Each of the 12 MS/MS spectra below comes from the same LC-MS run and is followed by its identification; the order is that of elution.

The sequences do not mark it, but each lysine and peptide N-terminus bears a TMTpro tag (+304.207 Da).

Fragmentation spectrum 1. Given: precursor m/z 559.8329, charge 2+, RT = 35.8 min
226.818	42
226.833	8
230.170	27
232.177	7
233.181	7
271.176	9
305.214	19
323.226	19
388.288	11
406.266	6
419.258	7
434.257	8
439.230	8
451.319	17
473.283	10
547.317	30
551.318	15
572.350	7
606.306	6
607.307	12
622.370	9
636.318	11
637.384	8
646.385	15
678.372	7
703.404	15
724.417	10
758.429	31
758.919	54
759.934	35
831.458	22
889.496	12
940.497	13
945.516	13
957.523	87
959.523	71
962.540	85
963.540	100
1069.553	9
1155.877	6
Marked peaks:
y4: 473.283
y5: 572.350
b1: 419.258
b2: 547.317
b3: 646.385
b4: 703.404
b5: 831.458
y2-NH3: 271.176
parent-NH3++: 551.318
cleaved tag: 305.214
Likeliest peptide: NQVGQLR
Reliability: high
Calculated monoisotopic mass: 1117.6528 Da | Intensity explained: 17% | Organism: Bdellovibrio bacteriovorus | Order taken from the database: L6-R7

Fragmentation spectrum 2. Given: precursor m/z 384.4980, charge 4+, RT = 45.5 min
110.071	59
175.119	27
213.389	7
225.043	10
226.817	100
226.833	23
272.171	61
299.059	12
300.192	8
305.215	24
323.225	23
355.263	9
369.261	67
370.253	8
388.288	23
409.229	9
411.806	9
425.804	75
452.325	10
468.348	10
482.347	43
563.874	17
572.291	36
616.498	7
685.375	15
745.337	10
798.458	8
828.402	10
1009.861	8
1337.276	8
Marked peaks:
y1: 175.119
y2: 272.171
y3: 409.229
y4: 572.291
y5: 685.375
y6: 798.458
b1++: 369.261
b2++: 425.804
b3++: 482.347
b4++: 563.874
imm H: 110.071
cleaved tag: 305.215
Likeliest peptide: KLLYHPR
Reliability: very high
Calculated monoisotopic mass: 1533.9641 Da | Intensity explained: 60% | Order taken from the database: none

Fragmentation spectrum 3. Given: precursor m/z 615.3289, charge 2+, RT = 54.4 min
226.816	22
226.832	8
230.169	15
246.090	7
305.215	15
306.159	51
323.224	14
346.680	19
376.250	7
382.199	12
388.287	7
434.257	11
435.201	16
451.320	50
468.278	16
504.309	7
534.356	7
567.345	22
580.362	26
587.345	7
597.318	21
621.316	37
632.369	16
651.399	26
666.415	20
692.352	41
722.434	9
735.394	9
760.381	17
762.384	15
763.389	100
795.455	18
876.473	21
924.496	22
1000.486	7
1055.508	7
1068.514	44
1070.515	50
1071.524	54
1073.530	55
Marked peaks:
y2: 306.159
y3: 435.201
y6: 762.384
b1: 468.278
b2: 567.345
b3: 666.415
b4: 795.455
b5: 924.496
cleaved tag: 305.215
Likeliest peptide: YVVEEMR
Reliability: high
Calculated monoisotopic mass: 1228.6446 Da | Intensity explained: 21% | Organism: Bdellovibrio bacteriovorus | Order taken from the database: M6-R7
Apparently also in the isolation window: DSNAAIMNAAEK, 3+, precursor 615.00. Ions: y1 451.320, y2 580.362, b3 621.316, y3 651.399, b4 692.352, y4 722.434, b5 763.389, b6 876.473

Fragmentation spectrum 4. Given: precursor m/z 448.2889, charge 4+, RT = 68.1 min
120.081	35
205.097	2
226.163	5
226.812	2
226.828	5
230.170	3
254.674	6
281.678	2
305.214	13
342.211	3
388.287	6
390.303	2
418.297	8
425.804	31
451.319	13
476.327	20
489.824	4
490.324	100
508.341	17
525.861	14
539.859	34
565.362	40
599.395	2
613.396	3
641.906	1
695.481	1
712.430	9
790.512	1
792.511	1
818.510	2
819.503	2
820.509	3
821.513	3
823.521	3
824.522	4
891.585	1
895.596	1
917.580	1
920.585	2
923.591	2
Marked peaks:
y1: 451.319
y1++: 226.163
y2: 508.341
y2++: 254.674
y3: 565.362
y4: 712.430
b1: 418.297
b2++: 425.804
b3++: 490.324
b4++: 539.859
b5++: 613.396
b6++: 641.906
a1: 390.303
internal-FG: 205.097
imm F: 120.081
cleaved tag: 305.214
Likeliest peptide: LKEVFGGK
Reliability: very high
Calculated monoisotopic mass: 1789.1283 Da | Intensity explained: 78% | Organism: Bdellovibrio bacteriovorus | Order taken from the database: none

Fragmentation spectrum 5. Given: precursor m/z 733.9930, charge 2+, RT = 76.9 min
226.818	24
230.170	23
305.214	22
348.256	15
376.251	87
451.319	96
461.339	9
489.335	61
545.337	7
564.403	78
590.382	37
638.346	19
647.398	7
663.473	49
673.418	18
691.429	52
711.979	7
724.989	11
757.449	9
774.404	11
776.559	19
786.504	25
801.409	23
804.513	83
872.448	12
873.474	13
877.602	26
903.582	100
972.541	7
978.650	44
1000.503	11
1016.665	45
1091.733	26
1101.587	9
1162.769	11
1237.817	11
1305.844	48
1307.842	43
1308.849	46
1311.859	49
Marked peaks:
y1: 451.319
y2: 564.403
y3: 663.473
y4: 776.559
y5: 877.602
y6: 978.650
y7: 1091.733
b1: 376.251
b2: 489.335
b3: 590.382
b4: 691.429
b5: 804.513
b6: 903.582
b7: 1016.665
b4-H2O: 673.418
b5-H2O: 786.504
a1: 348.256
a2: 461.339
parent-H2O++: 724.989
cleaved tag: 305.214
Likeliest peptide: AITTLVIK
Reliability: very high
Calculated monoisotopic mass: 1465.9729 Da | Intensity explained: 70% | Organism: Bdellovibrio bacteriovorus | Order taken from the database: none
Apparently also in the isolation window: EFGYAQVEVVNDSALVR, 3+, precursor 734.06. Ions: y5 545.337, b3 638.346, y7 774.404, b4 801.409, b5 872.448, y8 873.474, y9 972.541, b6 1000.503, y10 1101.587

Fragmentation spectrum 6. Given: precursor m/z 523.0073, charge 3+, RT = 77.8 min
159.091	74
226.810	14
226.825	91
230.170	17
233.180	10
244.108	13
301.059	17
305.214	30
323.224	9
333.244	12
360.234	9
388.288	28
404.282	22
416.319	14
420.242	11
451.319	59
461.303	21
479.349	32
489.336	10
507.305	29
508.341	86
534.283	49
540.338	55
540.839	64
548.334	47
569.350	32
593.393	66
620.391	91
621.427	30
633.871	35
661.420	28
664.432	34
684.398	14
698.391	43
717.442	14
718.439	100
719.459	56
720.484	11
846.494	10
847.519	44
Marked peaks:
y1: 451.319
y2: 508.341
y3: 621.427
y4: 720.484
b2: 507.305
b3: 620.391
b4: 719.459
b5: 847.519
cleaved tag: 305.214
Likeliest peptide: TTLVQVLGK
Reliability: very high
Calculated monoisotopic mass: 1566.0002 Da | Intensity explained: 31% | Organism: Bdellovibrio bacteriovorus | Order taken from the database: T1-T2

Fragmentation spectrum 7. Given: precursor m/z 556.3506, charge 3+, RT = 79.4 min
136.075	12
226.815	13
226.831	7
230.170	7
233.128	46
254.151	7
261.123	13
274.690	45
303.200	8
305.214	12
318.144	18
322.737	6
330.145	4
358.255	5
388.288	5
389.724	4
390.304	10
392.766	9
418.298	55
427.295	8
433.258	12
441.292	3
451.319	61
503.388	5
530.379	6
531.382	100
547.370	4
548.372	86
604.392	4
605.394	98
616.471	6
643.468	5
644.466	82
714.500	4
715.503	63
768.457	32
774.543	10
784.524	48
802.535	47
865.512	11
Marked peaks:
y1: 451.319
y2: 548.372
y2++: 274.690
y3: 605.394
y3++: 303.200
y4: 768.457
y5: 865.512
y5++: 433.258
b1: 418.298
b2: 531.382
b3: 644.466
b4: 715.503
b5: 802.535
b5-H2O: 784.524
a1: 390.304
a2: 503.388
a3: 616.471
a5: 774.543
internal-PY-CO: 233.128
internal-PY: 261.123
internal-PYG: 318.144
imm Y: 136.075
cleaved tag: 305.214
Likeliest peptide: LLLASPYGPK
Reliability: very high
Calculated monoisotopic mass: 1666.0315 Da | Intensity explained: 90% | Organism: Bdellovibrio bacteriovorus | Order taken from the database: none

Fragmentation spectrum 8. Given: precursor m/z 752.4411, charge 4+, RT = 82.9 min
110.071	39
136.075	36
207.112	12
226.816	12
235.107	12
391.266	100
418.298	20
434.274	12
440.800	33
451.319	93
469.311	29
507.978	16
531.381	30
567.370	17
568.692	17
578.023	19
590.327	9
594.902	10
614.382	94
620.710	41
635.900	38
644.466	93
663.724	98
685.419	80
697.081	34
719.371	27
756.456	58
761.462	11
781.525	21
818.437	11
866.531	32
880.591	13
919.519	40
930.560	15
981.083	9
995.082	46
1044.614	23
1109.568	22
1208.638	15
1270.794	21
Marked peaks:
y1: 451.319
y2: 614.382
y3: 685.419
y4: 756.456
y5: 919.519
b1: 418.298
b2: 531.381
b3: 644.466
b4: 781.525
b4++: 391.266
b5: 880.591
b5++: 440.800
b6++: 469.311
b8++: 567.370
b9: 1270.794
b9++: 635.900
b12++: 761.462
b12+++: 507.978
b14++: 866.531
b14+++: 578.023
b15++: 930.560
b15+++: 620.710
b16++: 995.082
b16+++: 663.724
b17++: 1044.614
internal-YA-CO: 207.112
internal-YA: 235.107
internal-PPGPIQ: 590.327
imm H: 110.071
imm Y: 136.075
Likeliest peptide: LILHVGPVHPPGPIQEVYAAYK
Reliability: very high
Calculated monoisotopic mass: 3005.7352 Da | Intensity explained: 88% | Organism: Bdellovibrio bacteriovorus | Order taken from the database: P7-V8, P10-G12, P13-I14

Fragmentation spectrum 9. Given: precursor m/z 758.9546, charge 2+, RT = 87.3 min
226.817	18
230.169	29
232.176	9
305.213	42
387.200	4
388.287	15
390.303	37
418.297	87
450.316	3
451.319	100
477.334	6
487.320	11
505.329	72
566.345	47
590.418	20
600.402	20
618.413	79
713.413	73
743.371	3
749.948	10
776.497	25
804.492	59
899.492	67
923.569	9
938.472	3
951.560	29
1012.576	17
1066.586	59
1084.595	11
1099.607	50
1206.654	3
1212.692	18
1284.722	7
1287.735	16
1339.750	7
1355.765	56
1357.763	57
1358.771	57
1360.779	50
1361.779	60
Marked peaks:
y1: 451.319
y2: 566.345
y3: 713.413
y4: 899.492
y5: 1012.576
y6: 1099.607
b1: 418.297
b2: 505.329
b3: 618.413
b4: 804.492
b5: 951.560
b6: 1066.586
b2-H2O: 487.320
b3-H2O: 600.402
a1: 390.303
a2: 477.334
a3: 590.418
a4: 776.497
a5: 923.569
parent-H2O++: 749.948
internal-SLW: 387.200
cleaved tag: 305.213
Likeliest peptide: LSLWFDK
Reliability: very high
Calculated monoisotopic mass: 1515.8946 Da | Intensity explained: 69% | Organism: Bdellovibrio bacteriovorus | Order taken from the database: none

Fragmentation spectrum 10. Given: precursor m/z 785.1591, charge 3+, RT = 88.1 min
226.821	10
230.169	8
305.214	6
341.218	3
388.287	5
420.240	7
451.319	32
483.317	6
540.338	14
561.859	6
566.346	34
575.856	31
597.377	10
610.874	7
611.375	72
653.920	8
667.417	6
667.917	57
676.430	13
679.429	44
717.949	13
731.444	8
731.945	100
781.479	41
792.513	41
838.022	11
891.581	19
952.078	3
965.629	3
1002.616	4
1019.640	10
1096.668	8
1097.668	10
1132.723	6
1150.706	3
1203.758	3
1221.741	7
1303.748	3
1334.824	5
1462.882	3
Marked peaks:
y1: 451.319
y2: 566.346
y3: 679.429
y4: 792.513
y5: 891.581
y6: 1019.640
y7: 1132.723
y8: 1203.758
b1: 420.240
b3: 965.629
b3++: 483.317
b4++: 540.338
b5: 1150.706
b5++: 575.856
b6: 1221.741
b6++: 611.375
b7: 1334.824
b7++: 667.917
b8: 1462.882
b8++: 731.945
b9++: 781.479
b10++: 838.022
b12++: 952.078
y6-NH3: 1002.616
internal-LQV: 341.218
cleaved tag: 305.214
Likeliest peptide: DKINAALQVILDK
Reliability: very high
Calculated monoisotopic mass: 2352.4562 Da | Intensity explained: 83% | Organism: Bdellovibrio bacteriovorus | Order taken from the database: K2-I3

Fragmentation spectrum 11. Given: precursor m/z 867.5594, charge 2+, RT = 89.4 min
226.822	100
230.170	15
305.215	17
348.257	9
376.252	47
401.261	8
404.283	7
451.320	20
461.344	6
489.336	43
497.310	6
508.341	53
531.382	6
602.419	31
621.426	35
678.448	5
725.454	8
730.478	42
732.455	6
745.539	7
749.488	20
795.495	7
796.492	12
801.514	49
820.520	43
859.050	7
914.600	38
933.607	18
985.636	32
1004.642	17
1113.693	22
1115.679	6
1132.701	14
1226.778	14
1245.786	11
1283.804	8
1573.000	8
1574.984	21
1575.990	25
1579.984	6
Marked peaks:
y1: 451.320
y2: 508.341
y3: 621.426
y4: 749.488
y5: 820.520
y6: 933.607
y7: 1004.642
y8: 1132.701
y9: 1245.786
b1: 376.252
b2: 489.336
b3: 602.419
b4: 730.478
b5: 801.514
b6: 914.600
b7: 985.636
b8: 1113.693
b9: 1226.778
b10: 1283.804
y4-NH3: 732.455
y8-NH3: 1115.679
a1: 348.257
a2: 461.344
parent-NH3++: 859.050
cleaved tag: 305.215
Likeliest peptide: AILQAIAQIGK
Reliability: very high
Calculated monoisotopic mass: 1733.1060 Da | Intensity explained: 72% | Organism: Bdellovibrio bacteriovorus | Order taken from the database: none

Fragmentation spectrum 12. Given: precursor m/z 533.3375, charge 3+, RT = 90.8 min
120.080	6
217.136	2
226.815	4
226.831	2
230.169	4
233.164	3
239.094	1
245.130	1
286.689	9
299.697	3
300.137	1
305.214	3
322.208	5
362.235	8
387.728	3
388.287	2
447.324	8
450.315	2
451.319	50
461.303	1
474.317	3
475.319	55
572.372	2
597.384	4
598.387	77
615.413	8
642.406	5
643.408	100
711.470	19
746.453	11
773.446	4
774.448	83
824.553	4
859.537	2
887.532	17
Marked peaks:
y1: 451.319
y2: 598.387
y2++: 299.697
y3: 711.470
y4: 824.553
b1: 362.235
b2: 475.319
b3: 572.372
b4: 643.408
b5: 774.448
b6: 887.532
a2: 447.324
a4: 615.413
a5: 746.453
a6: 859.537
internal-ML-CO: 217.136
internal-ML: 245.130
internal-PAM: 300.137
imm F: 120.080
cleaved tag: 305.214
Likeliest peptide: GIPAMLLFK
Reliability: very high
Calculated monoisotopic mass: 1596.9923 Da | Intensity explained: 90% | Order taken from the database: none

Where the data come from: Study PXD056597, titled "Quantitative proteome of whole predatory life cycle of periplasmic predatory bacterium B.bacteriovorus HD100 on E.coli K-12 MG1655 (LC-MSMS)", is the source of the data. Taxon: Bdellovibrio bacteriovorus HD100. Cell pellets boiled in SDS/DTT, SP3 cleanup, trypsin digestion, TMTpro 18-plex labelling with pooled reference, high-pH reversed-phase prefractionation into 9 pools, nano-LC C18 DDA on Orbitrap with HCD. Conditions of this sample: strain: HD100 and K-12 MG1655; material: cell pellet; genotype: wild type; medium: Ca/HEPES buffer. Proteolysis: trypsin. The spectra were recorded on Orbitrap Fusion Lumos.